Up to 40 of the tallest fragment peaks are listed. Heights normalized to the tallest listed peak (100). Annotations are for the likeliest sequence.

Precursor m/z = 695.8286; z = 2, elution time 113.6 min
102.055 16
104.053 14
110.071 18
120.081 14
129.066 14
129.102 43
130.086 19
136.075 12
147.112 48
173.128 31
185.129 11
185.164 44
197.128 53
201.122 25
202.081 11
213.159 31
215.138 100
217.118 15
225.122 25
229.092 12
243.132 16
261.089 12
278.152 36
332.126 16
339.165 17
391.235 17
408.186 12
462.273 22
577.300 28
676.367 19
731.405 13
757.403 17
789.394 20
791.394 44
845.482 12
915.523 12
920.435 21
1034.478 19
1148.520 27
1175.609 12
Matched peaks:
215.138  a2
147.112  y1
791.394  y7
129.102  y1-H2O
278.152  y2
577.300  y5
1148.520  y10
225.122  b2-H2O
462.273  y4
920.435  y8
130.086  y1-NH3
1034.478  y9
676.367  y6
339.165  b3-H2O
391.235  y3
102.055  a1
243.132  b2
104.053  immonium M
229.092  NN internal
185.129  AL internal
Candidate: EINNEDVDALMK
Conf.: almost certain, 99%
Also possible: none
Modifications: none
From protein: G-rich sequence factor 1 (GRSF1, Q12849)

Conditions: Sample: Homo sapiens. Conditions of this sample: strain: K562; treatment: none (nuclear proteome); extract: nuclear extract, FASP digest; method: label-free, UPS2 spike-in. Peptides were fragmented with HCD.